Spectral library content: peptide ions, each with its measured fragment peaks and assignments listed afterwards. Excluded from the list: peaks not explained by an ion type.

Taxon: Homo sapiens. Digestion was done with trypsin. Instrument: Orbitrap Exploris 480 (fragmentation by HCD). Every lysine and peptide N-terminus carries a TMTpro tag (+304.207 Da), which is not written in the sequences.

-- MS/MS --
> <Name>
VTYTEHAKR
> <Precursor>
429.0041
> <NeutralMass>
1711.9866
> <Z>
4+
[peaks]
110.071 [13] = imm H
112.087 [1] = imm R-17
136.076 [100] = imm Y
175.119 [9] = y1
209.103 [2] = internal HA
237.123 [12] = internal TY-28
247.108 [1] = internal TY-18
249.098 [1] = internal EH-18
265.118 [2] = internal TY
267.109 [2] = internal EH
272.510 [7] = y4^3
304.213 [3] = y2^2
305.214 [28] = tag ion
339.732 [11] = y3^2
349.208 [4] = y6^3
368.156 [2] = internal TEH
376.288 [19] = a1
399.749 [4] = y4-17^2
404.282 [61] = b1
408.262 [30] = y4^2
424.501 [2] = precursor-18^4
463.778 [4] = y5-18^2
464.269 [1] = y5-17^2
472.783 [27] = y5^2
477.335 [3] = a2
487.320 [17] = b2-18
505.330 [45] = b2
514.302 [5] = y6-18^2
514.795 [2] = y6-17^2
523.307 [63] = y6^2
590.394 [1] = y2-17
595.833 [5] = y7-18^2
604.838 [25] = y7^2
640.400 [3] = a3
646.356 [4] = y8-18^2
650.383 [3] = b3-18
655.361 [13] = y8^2
668.393 [9] = b3
678.458 [1] = y3
751.428 [3] = b4-18
769.443 [2] = b4
880.472 [1] = b5-18
898.484 [2] = b5
Confidence in the match: 0.99

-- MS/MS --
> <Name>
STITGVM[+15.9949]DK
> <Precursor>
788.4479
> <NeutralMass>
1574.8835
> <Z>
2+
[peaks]
305.214 [4] = tag ion
392.246 [6] = b1
451.319 [12] = y1
475.283 [1] = b2-18
493.293 [6] = b2
566.346 [4] = y2
578.382 [3] = a3
588.366 [1] = b3-18
606.377 [8] = b3
649.383 [6] = y3-64
707.424 [7] = b4
713.381 [3] = y3
756.448 [100] = precursor-64^2
764.445 [4] = b5
779.444 [3] = precursor-18^2
805.472 [5] = y5-64
835.519 [8] = a6
863.514 [9] = b6
869.470 [4] = y5
906.520 [6] = y6-64
946.550 [2] = b7-64
970.519 [5] = y6
1010.551 [1] = b7
1019.604 [2] = y7-64
1061.577 [7] = b8-64
1083.602 [1] = y7
1120.651 [2] = y8-64
1125.575 [4] = b8
1184.649 [1] = y8
Confidence in the match: 0.99

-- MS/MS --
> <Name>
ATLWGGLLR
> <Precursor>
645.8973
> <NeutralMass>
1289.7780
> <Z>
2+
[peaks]
112.086 [6] = imm R-17
158.092 [13] = y1-17
159.091 [19] = imm W
175.118 [100] = y1
228.133 [6] = internal GGL
271.175 [26] = y2-17
288.202 [6] = y2
301.128 [7] = internal WGG
305.213 [16] = tag ion
341.217 [6] = internal GGLL
348.255 [15] = a1
376.250 [35] = b1
384.259 [6] = y3-17
414.211 [4] = internal LWGG
441.278 [4] = y4-17
458.306 [6] = y4
477.297 [25] = b2
498.301 [6] = y5-17
515.328 [17] = y5
562.385 [5] = a3
572.371 [6] = b3-18
590.380 [48] = b3
636.888 [17] = precursor-18^2
684.379 [13] = y6-17
701.406 [24] = y6
748.464 [9] = a4
776.458 [23] = b4
814.490 [16] = y7
833.480 [15] = b5
890.501 [82] = b6
915.537 [44] = y8
975.591 [14] = a7
1003.585 [47] = b7
Confidence in the match: 0.99

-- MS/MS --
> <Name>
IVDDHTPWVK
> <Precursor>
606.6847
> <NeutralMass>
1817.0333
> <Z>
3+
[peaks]
110.071 [90] = imm H
159.091 [7] = imm W
221.103 [1] = internal HT-18
225.098 [2] = internal DH-28
239.113 [3] = internal HT
253.093 [6] = internal DH
256.144 [17] = internal PW-28
284.139 [27] = internal PW
305.214 [8] = tag ion
336.130 [2] = internal DHT-18
354.141 [4] = internal DHT
360.224 [4] = y3-17^2
368.737 [2] = y3^2
383.207 [4] = internal PWV
390.303 [4] = a1
417.263 [17] = y4^2
418.298 [14] = b1
433.738 [5] = b5-18^2
442.743 [36] = b5^2
451.319 [64] = y1
467.787 [2] = y5^2
484.262 [10] = b6-18^2
493.267 [21] = b6^2
517.367 [7] = b2
527.310 [4] = y6-18^2
532.788 [7] = b7-18^2
541.793 [2] = b7^2
550.388 [57] = y2
584.825 [3] = y7-18^2
600.680 [20] = precursor-18^3
625.828 [2] = b8-18^2
632.393 [24] = b3
634.832 [2] = b8^2
675.358 [2] = b9-18^2
691.872 [2] = y9-18^2
736.467 [24] = y3
747.420 [100] = b4
815.506 [1] = y4-18
833.519 [74] = y4
856.483 [7] = a5
884.479 [16] = b5
934.567 [4] = y5
957.531 [5] = a6
967.516 [3] = b6-18
985.525 [8] = b6
Confidence in the match: 0.99